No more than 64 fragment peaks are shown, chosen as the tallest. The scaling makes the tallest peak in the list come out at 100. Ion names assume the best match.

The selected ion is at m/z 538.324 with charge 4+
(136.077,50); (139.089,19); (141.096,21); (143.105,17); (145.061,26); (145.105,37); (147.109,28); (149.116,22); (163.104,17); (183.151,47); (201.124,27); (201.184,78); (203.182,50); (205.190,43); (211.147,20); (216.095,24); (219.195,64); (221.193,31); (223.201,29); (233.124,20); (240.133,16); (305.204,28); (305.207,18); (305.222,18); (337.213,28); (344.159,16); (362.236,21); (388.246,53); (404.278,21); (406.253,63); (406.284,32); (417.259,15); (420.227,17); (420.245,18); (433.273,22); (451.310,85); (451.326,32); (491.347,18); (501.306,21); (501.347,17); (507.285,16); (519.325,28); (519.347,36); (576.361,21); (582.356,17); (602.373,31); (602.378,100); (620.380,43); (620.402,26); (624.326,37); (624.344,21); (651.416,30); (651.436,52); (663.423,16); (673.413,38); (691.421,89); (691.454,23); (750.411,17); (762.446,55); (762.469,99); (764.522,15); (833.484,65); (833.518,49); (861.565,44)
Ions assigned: 451.310 y1+ | 651.436 y3+ | 764.522 y4+ | 861.565 y5+ | 406.253 b1+ | 519.347 b2+ | 620.402 b3+ | 691.421 b4+ | 762.469 b5+ | 833.518 b6+ | 602.378 b3-H2O+ | 673.413 b4-H2O+ | 491.347 a2+ | 344.159 int. SGAQ
Putative IDs:
1. (+304.21)-TLTAAAISGAQPLLSK(+304.21) (prob. 99%)
Mods: an iTRAQ 8-plex tag on the N-terminus and an iTRAQ 8-plex tag on K16 | Elemental formula: C82[13C]14H168N24[15N]2O28 | Theoretical neutral mass: 2149.2932 Da | Explained intensity: 33% | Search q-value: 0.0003 | From protein: Perilipin (PLIN3, A0ABI8AS21) | Protein positions: 75-90 | Organism: Felis catus

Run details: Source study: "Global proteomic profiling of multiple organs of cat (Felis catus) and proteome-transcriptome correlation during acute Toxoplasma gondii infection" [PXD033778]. The sample was obtained from Felis catus. The sample: time: 7 days post-infection. Proteins were digested with trypsin. Acquired on TripleTOF 5600.